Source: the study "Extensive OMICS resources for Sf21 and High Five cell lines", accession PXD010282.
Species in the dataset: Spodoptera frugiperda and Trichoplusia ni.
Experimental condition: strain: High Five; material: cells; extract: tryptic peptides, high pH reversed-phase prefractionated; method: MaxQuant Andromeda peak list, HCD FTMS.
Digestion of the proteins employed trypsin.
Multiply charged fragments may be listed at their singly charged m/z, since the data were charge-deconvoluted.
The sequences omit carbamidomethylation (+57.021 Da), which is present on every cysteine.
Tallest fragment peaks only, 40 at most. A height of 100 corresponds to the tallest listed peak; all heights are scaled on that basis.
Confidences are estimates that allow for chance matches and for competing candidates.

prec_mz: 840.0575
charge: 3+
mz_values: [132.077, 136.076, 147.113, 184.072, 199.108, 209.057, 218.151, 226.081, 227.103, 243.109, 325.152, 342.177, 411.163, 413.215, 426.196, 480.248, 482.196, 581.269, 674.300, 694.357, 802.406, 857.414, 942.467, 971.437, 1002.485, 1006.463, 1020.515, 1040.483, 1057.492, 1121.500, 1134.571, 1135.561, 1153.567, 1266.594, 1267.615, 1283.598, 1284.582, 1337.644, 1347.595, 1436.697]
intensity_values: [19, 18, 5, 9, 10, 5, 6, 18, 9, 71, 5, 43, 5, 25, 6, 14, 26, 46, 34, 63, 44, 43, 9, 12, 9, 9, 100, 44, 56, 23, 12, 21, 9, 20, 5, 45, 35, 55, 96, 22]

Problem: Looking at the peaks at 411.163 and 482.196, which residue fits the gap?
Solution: Observed 71.033, residue mass 71.037, matched to alanine (A).

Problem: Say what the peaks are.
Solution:
147.11 → y1 +K
802.41 → y7
1006.46 → y9 +GM[+15.9949]
1121.50 → y10 +N[+0.9840]
1347.60 → y12 +PE
674.30 → y12++
411.16 → b4
482.20 → b5 +A
581.27 → b6 +V
694.36 → b7 +L
857.41 → b8 +Y
971.44 → b18++
942.47 → y9-CH4SO
1057.49 → y10-CH4SO
1283.60 → y12-CH4SO
1040.48 → b10-H2O
1153.57 → b11-H2O
199.11 → int. PE-CO
227.10 → int. PE
426.20 → int. PQAE
136.08 → Y immonium

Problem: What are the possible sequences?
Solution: GSHEAVLYNSIPEN[+0.9840]GM[+15.9949]PQAEVMK
Match confidence: near certain, 98%

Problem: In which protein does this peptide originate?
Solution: phenylalanine--tRNA ligase (LOC113496381, A0A7E5VSX5, Trichoplusia ni), residues 69 to 91.

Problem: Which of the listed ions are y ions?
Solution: y1, y7, y9, y10 and y12.

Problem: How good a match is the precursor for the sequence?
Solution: The deviation from the calculated m/z of 840.0578 is -0.4 ppm.

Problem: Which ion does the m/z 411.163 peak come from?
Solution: m/z: 411.163 | Ion: b4 | Description: the first 4 residues (GSHE), charge 1+